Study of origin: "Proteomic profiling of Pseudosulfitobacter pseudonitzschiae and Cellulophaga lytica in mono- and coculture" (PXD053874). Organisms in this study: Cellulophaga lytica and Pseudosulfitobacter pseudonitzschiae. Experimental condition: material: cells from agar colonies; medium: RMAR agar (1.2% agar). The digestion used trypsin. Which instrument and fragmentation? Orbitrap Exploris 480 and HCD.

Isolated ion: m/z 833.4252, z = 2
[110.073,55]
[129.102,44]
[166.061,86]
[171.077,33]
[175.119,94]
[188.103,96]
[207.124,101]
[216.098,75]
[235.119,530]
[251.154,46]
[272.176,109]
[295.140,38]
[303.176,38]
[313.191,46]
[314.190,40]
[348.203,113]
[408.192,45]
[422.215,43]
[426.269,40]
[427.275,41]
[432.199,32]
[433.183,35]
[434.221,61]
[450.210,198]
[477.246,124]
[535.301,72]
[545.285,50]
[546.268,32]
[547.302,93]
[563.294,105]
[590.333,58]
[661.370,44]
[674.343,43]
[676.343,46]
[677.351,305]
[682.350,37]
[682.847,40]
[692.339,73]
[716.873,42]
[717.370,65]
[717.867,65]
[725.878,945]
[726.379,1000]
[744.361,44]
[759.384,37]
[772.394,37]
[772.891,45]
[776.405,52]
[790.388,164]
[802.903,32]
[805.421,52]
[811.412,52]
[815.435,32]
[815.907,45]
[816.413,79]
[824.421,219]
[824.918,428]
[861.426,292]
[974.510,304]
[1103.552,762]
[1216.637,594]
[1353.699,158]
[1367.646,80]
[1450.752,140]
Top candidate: NTPHIELANELMQR
Conf.: 99%
Lower-ranked matches: none close
Theoretical neutral mass: 1664.8304 Da | Precursor error: +3.2 ppm | Share of listed intensity explained: 87% | Bond coverage: 13 of 13 | Stretches of unproven order: none
Assigned peaks: {"H immonium": 110.07, "y1": 175.12, "a2": 188.10, "int PH-CO": 207.12, "b2": 216.10, "int PH": 235.12, "b3-H2O": 295.14, "y2": 303.18, "int PHI": 348.20, "y7-H2O++": 422.22, "b4-H2O": 432.20, "b4-NH3": 433.18, "y3": 434.22, "b4": 450.21, "int PHIE": 477.25, "a5": 535.30, "b5-H2O": 545.29, "b5-NH3": 546.27, "y4": 547.30, "b5": 563.29, "int PHIEL": 590.33, "int PHIELA": 661.37, "y5": 676.34, "y11++": 677.35, "b6": 692.34, "y12-H2O++": 716.87, "y12-NH3++": 717.37, "y12-NH3++ iso1": 717.87, "y12++": 725.88, "y12++ iso1": 726.38, "y13++": 776.41, "y6": 790.39, "b7": 805.42, "prec-H2O++": 824.42, "prec-NH3++": 824.92, "y7": 861.43, "y8": 974.51, "y9": 1103.55, "y10": 1216.64, "y11": 1353.70, "y12": 1450.75}